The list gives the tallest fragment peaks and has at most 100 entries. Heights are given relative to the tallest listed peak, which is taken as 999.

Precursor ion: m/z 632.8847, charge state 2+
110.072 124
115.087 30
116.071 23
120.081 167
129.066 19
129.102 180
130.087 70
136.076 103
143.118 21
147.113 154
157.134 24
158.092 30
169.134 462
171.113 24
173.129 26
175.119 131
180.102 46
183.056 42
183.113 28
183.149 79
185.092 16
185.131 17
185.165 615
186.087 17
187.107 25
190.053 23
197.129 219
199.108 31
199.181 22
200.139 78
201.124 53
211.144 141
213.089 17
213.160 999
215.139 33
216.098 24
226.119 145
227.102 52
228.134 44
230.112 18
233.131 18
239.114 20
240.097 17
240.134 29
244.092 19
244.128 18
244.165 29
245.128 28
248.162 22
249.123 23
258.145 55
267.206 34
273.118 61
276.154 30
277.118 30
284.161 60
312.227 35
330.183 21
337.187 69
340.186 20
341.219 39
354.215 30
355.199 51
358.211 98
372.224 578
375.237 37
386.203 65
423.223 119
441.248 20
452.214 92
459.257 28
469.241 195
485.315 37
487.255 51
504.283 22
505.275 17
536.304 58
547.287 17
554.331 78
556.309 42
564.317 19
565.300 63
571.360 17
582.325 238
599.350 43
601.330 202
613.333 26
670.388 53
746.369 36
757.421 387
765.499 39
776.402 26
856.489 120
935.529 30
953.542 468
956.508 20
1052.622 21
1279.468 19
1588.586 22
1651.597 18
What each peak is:
m/z 147.11: y1 +K
m/z 372.22: y3 +PQ
m/z 599.35: y5 +NI
m/z 670.39: y6 +A
m/z 757.42: y7 +S
m/z 856.49: y8 +V
m/z 953.54: y9 +P
m/z 213.16: b2 +VL
m/z 312.23: b3 +V
m/z 129.10: y1-H2O
m/z 130.09: y1-NH3
m/z 258.15: y2-NH3
m/z 354.22: y3-H2O
m/z 355.20: y3-NH3
m/z 582.33: y5-NH3
m/z 935.53: y9-H2O
m/z 185.17: a2
m/z 158.09: internal-AN-CO
m/z 169.13: internal-VP-CO
m/z 183.15: internal-IP-CO
m/z 186.09: internal-AN
m/z 187.11: internal-VS
m/z 197.13: internal-VP
m/z 200.14: internal-NI-CO
m/z 211.14: internal-IP
m/z 226.12: internal-PQ
m/z 228.13: internal-NI
m/z 273.12: internal-SAN
m/z 284.16: internal-PVS
m/z 386.20: internal-SANI
m/z 469.24: internal-PVSAN
Best candidate: VLVPVSANIPQK
Match probability: 99%
Mods: none
Elemental formula: C58H101N15O16
Mass error: -0.2 ppm
Explained intensity: 67%
Bonds covered: 8 of 11
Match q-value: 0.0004

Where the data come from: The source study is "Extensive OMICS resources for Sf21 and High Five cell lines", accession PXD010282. The study's record names Spodoptera frugiperda and Trichoplusia ni. Recorded for this sample: strain: Sf21; material: cells; extract: tryptic peptides, high pH reversed-phase prefractionated; method: MaxQuant Andromeda peak list, HCD FTMS. The protease used was trypsin. Charge deconvolution was applied to those fragments whose charge was readable.